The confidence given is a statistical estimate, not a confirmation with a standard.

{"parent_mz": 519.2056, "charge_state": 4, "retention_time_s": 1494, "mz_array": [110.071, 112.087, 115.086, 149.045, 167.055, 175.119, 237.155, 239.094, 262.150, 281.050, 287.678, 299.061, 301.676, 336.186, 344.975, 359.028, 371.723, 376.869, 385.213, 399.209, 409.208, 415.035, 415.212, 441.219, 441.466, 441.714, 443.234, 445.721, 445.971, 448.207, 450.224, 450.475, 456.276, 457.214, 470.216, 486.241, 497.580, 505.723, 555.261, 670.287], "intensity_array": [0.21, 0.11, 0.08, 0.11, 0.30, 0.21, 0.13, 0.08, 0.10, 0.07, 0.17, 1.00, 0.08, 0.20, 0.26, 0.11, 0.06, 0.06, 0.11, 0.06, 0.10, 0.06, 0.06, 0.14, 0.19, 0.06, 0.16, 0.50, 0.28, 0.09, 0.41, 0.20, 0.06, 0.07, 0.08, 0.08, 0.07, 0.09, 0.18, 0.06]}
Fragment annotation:
  175.119 y1+
  262.150 y2+
  399.209 y3+
  486.241 y4+
  237.155 b2++
  301.676 b3++
  555.261 y5-H3PO4+
  670.287 y6-H3PO4+
  456.276 b2-NH3+
  336.186 b4-H3PO4++
  443.234 b6-H3PO4++
  110.071 immonium H
  112.087 immonium R-NH3
Putative IDs:
#1 (tmt)-SRES(ph)VDS(ph)RDS(ph)SHSR | 45%
#2 (tmt)-SRES(ph)VDS(ph)RDSS(ph)HSR | 5%
Measured neutral mass: 2072.793 Da

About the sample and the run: The sample is from Homo sapiens. Experimental condition: material: biliary tract cancer cells; strain: KKU-100; time: 15 min; extract: Fe(III)-IMAC phosphopeptide enrichment. Proteins were cut into peptides with trypsin. Spectrometer: Q Exactive.